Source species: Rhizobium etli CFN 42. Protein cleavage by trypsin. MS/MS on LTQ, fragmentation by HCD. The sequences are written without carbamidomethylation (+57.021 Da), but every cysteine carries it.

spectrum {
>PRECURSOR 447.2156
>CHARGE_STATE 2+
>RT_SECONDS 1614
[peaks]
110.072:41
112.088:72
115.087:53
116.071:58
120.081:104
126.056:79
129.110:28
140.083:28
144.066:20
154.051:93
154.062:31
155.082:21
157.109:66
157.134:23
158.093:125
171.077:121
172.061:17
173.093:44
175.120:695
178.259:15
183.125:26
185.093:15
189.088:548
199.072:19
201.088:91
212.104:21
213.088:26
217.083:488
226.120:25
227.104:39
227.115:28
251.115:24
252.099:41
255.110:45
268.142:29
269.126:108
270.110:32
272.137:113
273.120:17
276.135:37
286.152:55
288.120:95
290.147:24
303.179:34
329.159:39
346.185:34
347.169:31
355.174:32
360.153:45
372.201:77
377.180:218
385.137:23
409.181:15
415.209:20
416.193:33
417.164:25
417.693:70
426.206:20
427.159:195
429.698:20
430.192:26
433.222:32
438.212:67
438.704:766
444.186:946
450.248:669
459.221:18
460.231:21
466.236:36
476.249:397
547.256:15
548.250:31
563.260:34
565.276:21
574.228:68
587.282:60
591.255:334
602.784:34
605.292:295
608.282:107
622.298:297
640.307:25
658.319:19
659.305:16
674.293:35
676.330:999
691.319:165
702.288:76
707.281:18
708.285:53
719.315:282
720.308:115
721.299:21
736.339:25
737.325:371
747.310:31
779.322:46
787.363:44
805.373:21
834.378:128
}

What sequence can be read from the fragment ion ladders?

The precursor at m/z 447.2156 with charge 2+ has a neutral mass of 892.417 Da.

y series, reading in from the C-terminus, initial value water plus a proton (19.018):
y1 175.120: +156.102 = R
y2 303.179: +128.059 = Q
y3 450.248: +147.069 = F
y4 565.276: +115.028 = D
y5 622.298: +57.022 = G
y6 737.325: +115.027 = D
Interval from the last y ion to the full peptide (MH+): 156.10 = R

b series, reading in from the N-terminus, initial value a proton (1.007):
b2 272.137: +271.130 = a mass that would fit D + R
b3 329.159: +57.022 = G
b4 444.186: +115.027 = D
b5 591.255: +147.069 = F
b6 719.315: +128.060 = Q
MH+ less water exceeds the last b ion by 156.10, corresponding to R

RDGDFQR is the matched peptide, and its calculated mass is 892.415 Da.

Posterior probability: 99%
Labelled peaks:
444.186 → b_4+
438.704 → precursor-NH3++
175.120 → y_1+
450.248 → y_3+
737.325 → y_6+
591.255 → b_5+
622.298 → y_5+
719.315 → b_6+
427.159 → b_4-NH3+
691.319 → a_6+
158.093 → y_1-NH3+
272.137 → b_2+
120.081 → imm. F
702.288 → b_6-NH3+
112.088 → imm. R-NH3
574.228 → b_5-NH3+
438.212 → precursor-H2O++
157.109 → y_1-H2O+
286.152 → y_2-NH3+
255.110 → b_2-NH3+
329.159 → b_3+
276.135 → internal FQ
563.260 → a_5+
303.179 → y_2+
416.193 → a_4+
433.222 → y_3-NH3+
548.250 → y_4-NH3+
565.276 → y_4+